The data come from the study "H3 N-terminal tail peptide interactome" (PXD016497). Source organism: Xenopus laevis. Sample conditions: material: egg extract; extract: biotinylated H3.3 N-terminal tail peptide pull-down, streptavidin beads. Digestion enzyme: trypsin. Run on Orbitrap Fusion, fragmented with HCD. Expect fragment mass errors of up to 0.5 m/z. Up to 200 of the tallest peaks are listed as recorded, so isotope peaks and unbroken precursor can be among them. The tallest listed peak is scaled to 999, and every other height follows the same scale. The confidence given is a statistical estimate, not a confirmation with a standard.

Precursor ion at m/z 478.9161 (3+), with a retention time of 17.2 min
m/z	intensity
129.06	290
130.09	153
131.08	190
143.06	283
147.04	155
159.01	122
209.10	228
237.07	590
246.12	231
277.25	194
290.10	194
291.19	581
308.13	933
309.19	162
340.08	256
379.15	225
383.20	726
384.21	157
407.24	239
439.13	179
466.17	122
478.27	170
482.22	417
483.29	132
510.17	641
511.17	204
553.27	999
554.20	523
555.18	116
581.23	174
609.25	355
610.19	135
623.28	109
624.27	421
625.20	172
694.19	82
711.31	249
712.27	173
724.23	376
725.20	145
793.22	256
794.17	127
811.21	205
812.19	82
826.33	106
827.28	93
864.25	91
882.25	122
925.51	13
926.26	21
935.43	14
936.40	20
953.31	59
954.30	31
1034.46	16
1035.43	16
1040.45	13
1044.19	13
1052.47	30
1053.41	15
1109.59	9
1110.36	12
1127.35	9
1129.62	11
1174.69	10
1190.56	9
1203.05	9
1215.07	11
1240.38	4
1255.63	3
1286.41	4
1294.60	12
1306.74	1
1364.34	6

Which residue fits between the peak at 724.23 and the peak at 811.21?
The spacing of 86.98 matches serine (S), whose residue mass is 87.03.

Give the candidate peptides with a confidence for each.
AVHSDVDSAAVHVK
Confidence in the match: 99%

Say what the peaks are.
y1-H2O+ = 129.06, a2+ = 143.06, y1+ = 147.04, y2+ = 246.12, y5++ = 277.25, b3-H2O+ = 290.10, b3+ = 308.13, y3+ = 383.20, y3+ isotope = 384.21, y4+ = 482.22, y4+ isotope = 483.29, b5+ = 510.17, b5+ isotope = 511.17, y5+ = 553.27, a6+ = 581.23, b6+ = 609.25, b6+ isotope = 610.19, y6+ = 624.27, y6+ isotope = 625.20, y7+ = 711.31, b7+ = 724.23, b7+ isotope = 725.20, b8+ = 811.21, b8+ isotope = 812.19, y8+ = 826.33, b9+ = 882.25, y9+ = 925.51, b10+ = 953.31, b10+ isotope = 954.30, y10+ = 1040.45, b11+ = 1052.47, b11+ isotope = 1053.41

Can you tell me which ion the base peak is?
You are looking at y5+ at m/z 553.27, which corresponds to the last 5 residues (AVHVK), charge 1+.